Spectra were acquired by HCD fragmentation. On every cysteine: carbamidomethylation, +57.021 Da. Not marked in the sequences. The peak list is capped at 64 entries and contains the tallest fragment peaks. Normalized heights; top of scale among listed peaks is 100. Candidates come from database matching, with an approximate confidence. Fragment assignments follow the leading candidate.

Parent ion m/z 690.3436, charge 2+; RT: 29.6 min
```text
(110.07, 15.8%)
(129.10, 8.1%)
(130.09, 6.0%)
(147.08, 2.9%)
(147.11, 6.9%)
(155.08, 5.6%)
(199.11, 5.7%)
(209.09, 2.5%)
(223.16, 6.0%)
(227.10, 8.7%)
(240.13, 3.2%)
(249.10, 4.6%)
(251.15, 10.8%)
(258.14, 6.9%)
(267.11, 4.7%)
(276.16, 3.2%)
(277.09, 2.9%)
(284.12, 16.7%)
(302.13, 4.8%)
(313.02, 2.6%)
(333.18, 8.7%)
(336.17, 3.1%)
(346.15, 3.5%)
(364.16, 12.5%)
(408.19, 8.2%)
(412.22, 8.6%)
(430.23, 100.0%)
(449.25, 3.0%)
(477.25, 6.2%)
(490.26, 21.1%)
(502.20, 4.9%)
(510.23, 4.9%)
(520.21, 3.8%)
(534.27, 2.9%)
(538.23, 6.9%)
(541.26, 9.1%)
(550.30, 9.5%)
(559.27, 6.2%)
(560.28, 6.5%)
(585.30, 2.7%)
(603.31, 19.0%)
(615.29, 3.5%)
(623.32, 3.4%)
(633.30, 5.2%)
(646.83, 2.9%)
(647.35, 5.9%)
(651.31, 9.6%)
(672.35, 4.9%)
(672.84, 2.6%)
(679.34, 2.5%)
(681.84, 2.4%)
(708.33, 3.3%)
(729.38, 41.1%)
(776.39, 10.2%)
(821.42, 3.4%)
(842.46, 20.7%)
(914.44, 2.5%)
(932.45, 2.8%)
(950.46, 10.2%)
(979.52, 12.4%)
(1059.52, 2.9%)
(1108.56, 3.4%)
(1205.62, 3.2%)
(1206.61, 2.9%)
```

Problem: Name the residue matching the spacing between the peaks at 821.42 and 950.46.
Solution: It works out to 129.04, which fits glutamate (E) (residue mass 129.04).

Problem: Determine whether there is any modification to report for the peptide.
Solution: None to report.

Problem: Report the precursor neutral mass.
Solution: First m/z − 1.00728, then × 2: 1378.673 Da.

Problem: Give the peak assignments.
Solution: 147.11 y1 +K; 276.16 y2 +E; 333.18 y3 +G; 430.23 y4 +P; 559.27 y5 +E; 672.35 y6 +L; 729.38 y7 +G; 842.46 y8 +L; 979.52 y9 +H; 490.26 y9 2+; 1108.56 y10 +E; 1205.62 y11 +P; 603.31 y11 2+; 646.83 y12 2+ +S; 538.23 b5; 651.31 b6 +L; 708.33 b7 +G; 821.42 b8 +L; 950.46 b9 +E; 129.10 y1-H2O; 130.09 y1-NH3; 258.14 y2-H2O; 412.22 y4-H2O; 541.26 y5-H2O; 520.21 b5-H2O; 633.30 b6-H2O; 932.45 b9-H2O; 147.08 a2; 510.23 a5; 623.32 a6; 681.84 p-NH3 2+; 155.08 internal PG; 199.11 internal PE-CO; 209.09 internal PE-H2O; 223.16 internal HL-CO; 227.10 internal PE; 249.10 internal EH-H2O; 251.15 internal HL; 267.11 internal EH; 284.12 internal EPG; 346.15 internal PEH-H2O; 364.16 internal PEH; 477.25 internal PEHL; 534.27 internal PEHLG; 647.35 internal PEHLGL; 110.07 imm(H)

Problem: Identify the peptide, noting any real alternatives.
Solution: SSPEHLGLEPGEK
Probability: 99%

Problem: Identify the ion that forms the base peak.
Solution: m/z 430.23 is labelled y4, which refers to the last 4 residues (PGEK), charge 1+.

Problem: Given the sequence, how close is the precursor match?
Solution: The expected m/z is 690.3437, making the error -0.2 ppm.